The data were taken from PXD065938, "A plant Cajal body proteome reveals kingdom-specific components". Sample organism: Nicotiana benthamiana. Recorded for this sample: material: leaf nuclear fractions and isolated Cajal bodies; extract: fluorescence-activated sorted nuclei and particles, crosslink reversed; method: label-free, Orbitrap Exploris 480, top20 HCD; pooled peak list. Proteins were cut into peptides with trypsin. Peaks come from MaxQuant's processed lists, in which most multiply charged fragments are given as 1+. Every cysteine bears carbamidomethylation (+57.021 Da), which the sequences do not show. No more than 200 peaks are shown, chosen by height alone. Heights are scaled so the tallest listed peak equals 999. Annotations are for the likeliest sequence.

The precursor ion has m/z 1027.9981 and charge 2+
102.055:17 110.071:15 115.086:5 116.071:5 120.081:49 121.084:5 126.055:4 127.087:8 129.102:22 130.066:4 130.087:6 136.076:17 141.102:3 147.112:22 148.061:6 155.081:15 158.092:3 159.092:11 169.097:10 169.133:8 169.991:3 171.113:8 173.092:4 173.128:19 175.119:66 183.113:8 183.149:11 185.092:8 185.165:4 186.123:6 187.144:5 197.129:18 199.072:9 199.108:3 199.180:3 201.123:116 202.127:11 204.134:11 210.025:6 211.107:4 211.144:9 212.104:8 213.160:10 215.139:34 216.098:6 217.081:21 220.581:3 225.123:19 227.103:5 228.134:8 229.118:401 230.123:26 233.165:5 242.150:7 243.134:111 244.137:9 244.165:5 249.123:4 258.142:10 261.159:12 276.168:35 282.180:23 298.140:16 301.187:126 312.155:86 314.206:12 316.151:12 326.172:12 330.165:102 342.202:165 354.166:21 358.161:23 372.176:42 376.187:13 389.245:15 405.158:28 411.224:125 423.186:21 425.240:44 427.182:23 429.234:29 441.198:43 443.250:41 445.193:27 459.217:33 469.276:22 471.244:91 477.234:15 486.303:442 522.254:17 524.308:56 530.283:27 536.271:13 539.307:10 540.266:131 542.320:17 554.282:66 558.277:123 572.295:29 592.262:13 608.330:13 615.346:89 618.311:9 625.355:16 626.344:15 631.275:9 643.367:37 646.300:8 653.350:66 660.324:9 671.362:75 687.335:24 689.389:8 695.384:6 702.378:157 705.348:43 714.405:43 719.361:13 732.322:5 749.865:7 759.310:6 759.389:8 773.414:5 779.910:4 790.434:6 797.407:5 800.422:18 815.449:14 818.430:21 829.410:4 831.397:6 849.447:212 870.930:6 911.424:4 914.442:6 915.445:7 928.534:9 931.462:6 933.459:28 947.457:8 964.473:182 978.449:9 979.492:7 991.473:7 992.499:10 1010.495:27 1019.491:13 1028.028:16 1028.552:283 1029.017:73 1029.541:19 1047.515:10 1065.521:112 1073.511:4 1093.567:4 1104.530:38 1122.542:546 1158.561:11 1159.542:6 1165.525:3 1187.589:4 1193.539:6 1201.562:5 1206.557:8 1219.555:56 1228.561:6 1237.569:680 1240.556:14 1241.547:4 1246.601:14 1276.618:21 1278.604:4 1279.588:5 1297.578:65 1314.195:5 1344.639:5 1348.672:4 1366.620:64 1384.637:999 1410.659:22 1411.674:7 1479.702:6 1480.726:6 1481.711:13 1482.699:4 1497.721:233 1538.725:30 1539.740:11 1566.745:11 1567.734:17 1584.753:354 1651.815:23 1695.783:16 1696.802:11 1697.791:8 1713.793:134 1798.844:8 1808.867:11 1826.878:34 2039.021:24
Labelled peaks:
y(1) +R	175.12
y(2) +T	276.17
y(4) +PL	486.30
y(5) +E	615.35
y(6) +S	702.38
y(7) +F	849.45
y(8) +D	964.47
y(9) +T	1065.52
y(10) +G	1122.54
y(11) +D	1237.57
y(12) +F	1384.64
y(13) +L	1497.72
y(14) +S	1584.75
y(15) +E	1713.79
y(16) +I	1826.88
b(2) +VE	229.12
b(3) +I	342.20
b(4) +E	471.24
b(5) +S	558.28
b(6) +L	671.36
b(7) +F	818.43
b(8) +D	933.46
b(11) +GTD	1206.56
y(1)-NH3	158.09
y(4)-NH3	469.28
y(9)-H2O	1047.52
y(10)-H2O	1104.53
y(11)-H2O	1219.56
y(12)-H2O	1366.62
y(13)-H2O	1479.70
y(14)-H2O	1566.75
y(14)-NH3	1567.73
y(15)-H2O	1695.78
y(16)-H2O	1808.87
b(2)-H2O	211.11
b(5)-H2O	540.27
b(6)-H2O	653.35
b(7)-H2O	800.42
b(8)-H2O	915.45
b(10)-H2O	1073.51
a(2)	201.12
a(3)	314.21
a(4)	443.25
a(5)	530.28
a(6)	643.37
a(7)	790.43
prec-NH3²⁺	1019.49
int(PL-CO)	183.15
int(LT-CO)	187.14
int(LT-H2O)	197.13
int(ES-H2O)	199.07
int(EP-CO)	199.11
int(PL)	211.14
int(LT)	215.14
int(ES)	217.08
int(EI-H2O)	225.12
int(EP)	227.10
int(LF-CO)	233.17
int(EI)	243.13
int(LF)	261.16
int(IES-H2O)	312.16
int(IES)	330.17
int(EIE-H2O)	354.17
int(EIE)	372.18
int(LFD)	376.19
int(ESLF)	477.23
imm E	102.06
imm F	120.08
imm F+i	121.08
a(2)+i	202.13
b(2)+i	230.12
int(EI)+i	244.14
Sequence: VEIESLFDGTDFSEPLTR, 99%
Mods: none
Calculated mass: 2053.9844 Da
Mass error: -1.3 ppm
Matched intensity: 75%
Backbone bonds with an ion: 15 of 17
Precursor neutral mass: 2053.982 Da